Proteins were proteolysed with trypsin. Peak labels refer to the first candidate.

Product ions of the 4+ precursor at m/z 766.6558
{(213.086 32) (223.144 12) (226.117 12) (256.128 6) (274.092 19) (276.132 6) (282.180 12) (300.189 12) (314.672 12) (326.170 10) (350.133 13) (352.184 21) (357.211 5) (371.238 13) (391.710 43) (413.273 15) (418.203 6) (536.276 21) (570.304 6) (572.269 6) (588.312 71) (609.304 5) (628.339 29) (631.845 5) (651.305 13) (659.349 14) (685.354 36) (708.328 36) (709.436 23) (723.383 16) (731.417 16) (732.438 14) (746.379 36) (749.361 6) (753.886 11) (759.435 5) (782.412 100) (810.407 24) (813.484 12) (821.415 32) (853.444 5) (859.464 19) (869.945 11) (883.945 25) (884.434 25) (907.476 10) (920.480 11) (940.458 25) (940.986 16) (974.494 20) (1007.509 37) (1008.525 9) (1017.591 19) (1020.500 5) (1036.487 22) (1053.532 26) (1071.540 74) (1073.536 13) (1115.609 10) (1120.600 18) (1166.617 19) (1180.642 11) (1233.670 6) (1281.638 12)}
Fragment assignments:
226.117 → int(APG)
256.128 → int(APS)
326.170 → int(IPD)
357.211 → b6-H2O^2
536.276 → y10^2
570.304 → y5-H2O
588.312 → y5
631.845 → b11^2
659.349 → y6
731.417 → b6
746.379 → y7
810.407 → b14^2
859.464 → y8
883.945 → b15^2
974.494 → y9
1053.532 → y10-H2O
1071.540 → y10
1115.609 → b10
1166.617 → y11-H2O
Best hit: KREVFAPSSIFQDNFLIPDISAPGTWK - high, 90%
Modifications: none
Calculated monoisotopic mass: 3062.5866 Da
Precursor mass error: +2.5 ppm
Intensity explained: 34%
Bonds covered: 11 of 26
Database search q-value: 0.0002
Order taken from the database: K1-A6, P7-I10, Q12-N14, P23-K27